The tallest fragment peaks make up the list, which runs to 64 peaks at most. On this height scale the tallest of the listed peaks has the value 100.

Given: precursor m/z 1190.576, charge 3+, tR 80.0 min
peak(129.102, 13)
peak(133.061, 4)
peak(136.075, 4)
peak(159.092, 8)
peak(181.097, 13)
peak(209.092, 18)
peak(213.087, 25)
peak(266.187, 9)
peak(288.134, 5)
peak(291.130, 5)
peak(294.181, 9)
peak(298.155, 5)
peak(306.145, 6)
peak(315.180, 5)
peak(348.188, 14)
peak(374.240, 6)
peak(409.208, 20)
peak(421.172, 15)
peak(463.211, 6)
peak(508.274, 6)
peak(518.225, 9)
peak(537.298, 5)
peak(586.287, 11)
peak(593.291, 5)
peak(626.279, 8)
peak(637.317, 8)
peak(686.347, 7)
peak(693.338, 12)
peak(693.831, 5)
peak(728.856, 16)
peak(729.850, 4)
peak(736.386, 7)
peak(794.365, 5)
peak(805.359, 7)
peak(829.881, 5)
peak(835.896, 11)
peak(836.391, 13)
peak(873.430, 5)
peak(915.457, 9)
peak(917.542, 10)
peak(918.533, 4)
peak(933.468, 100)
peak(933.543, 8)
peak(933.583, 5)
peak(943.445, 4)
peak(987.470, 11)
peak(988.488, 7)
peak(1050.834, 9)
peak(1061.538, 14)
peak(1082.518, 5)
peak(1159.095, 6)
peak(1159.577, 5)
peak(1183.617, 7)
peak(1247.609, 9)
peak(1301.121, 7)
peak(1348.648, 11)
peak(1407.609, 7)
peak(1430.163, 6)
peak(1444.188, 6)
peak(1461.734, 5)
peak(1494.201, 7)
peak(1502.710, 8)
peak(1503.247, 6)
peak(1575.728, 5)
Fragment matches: 933.468 (y9), 409.208 (internal DPPV), 209.092 (b2), 421.172 (b4), 348.188 (y4), 181.097 (a2), 129.102 (y1-H2O), 586.287 (internal PPLYD), 518.225 (b5), 915.457 (y9-H2O), 294.181 (internal PPV), 626.279 (y6), 637.317 (internal PPVDVE), 159.092 (immonium W), 463.211 (y5), 306.145 (b3), 508.274 (internal PPVDV), 288.134 (b3-H2O), 136.075 (immonium Y)
Call: [Gln->pyro-Glu]-QPPDPPVDVEVHNPTAEAMTITWKPPLYDGGSK [90%]
Elemental formula: C161H241N39O51S | Theoretical neutral mass: 3568.7184 Da | Bond coverage: 8 of 32 | Protein: Titin (TTN, Q8WZ42) | Position in protein: 15505-15537 | Species: Homo sapiens | Residues the ladder does not order: Q1-P2, P6-K24, P25-L27, G30-K33

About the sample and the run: Biological source: Homo sapiens. Experimental condition: clinical group: histologically normal; time: adult; material: heart; extract: SDS-PAGE gel protein fractionation; method: gel fractionation, LTQ Orbitrap Elite; fraction: 02. The peptides come from proteins digested with trypsin. Which fragmentation method? HCD.